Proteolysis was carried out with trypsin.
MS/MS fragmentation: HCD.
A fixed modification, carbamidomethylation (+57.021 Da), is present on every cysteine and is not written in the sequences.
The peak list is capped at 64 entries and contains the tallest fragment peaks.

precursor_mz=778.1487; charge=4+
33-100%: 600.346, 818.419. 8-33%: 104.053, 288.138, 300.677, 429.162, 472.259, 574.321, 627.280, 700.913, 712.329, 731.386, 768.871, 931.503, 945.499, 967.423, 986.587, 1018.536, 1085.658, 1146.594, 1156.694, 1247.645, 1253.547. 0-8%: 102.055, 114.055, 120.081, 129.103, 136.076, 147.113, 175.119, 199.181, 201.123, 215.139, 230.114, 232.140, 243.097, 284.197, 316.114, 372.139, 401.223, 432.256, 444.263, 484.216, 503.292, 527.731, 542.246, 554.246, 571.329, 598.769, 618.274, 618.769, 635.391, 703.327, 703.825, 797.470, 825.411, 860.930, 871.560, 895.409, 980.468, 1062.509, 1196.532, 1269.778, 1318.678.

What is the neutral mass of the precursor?
Subtract 1.00728 from the m/z and multiply the result by 4: 3108.566 Da.

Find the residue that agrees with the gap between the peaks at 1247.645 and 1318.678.
The spacing comes out at 71.033. That corresponds to alanine (A), residue mass 71.037.

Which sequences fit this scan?
1. DSQ[Deamidated]GHGRDLSAAGIGLLAAATQSLSMPASLGR (0.99)

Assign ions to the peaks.
175.119 is y1, 232.140 is y2, 432.256 is y4, 503.292 is y5, 600.346 is y6, 300.677 is y6 2+, 731.386 is y7, 818.419 is y8, 931.503 is y9, 1018.536 is y10, 1146.594 is y11, 1247.645 is y12, 1318.678 is y13, 967.423 is b9, 484.216 is b9 2+, 527.731 is b10 2+, 1196.532 is b12, 598.769 is b12 2+, 1253.547 is b13, 627.280 is b13 2+, 712.329 is b15 2+, 768.871 is b16 2+, 825.411 is b17 2+, 860.930 is b18 2+, 554.246 is b11-H2O 2+, 618.274 is b13-H2O 2+, 618.769 is b13-NH3 2+, 703.327 is b15-H2O 2+, 703.825 is b15-NH3 2+, 201.123 is internal LS, 230.114 is internal TQ, 284.197 is internal IGL, 104.053 is imm M

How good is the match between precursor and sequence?
We calculate m/z 778.1478, so the error is +1.1 ppm.

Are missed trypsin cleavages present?
Yes, 1: after R7.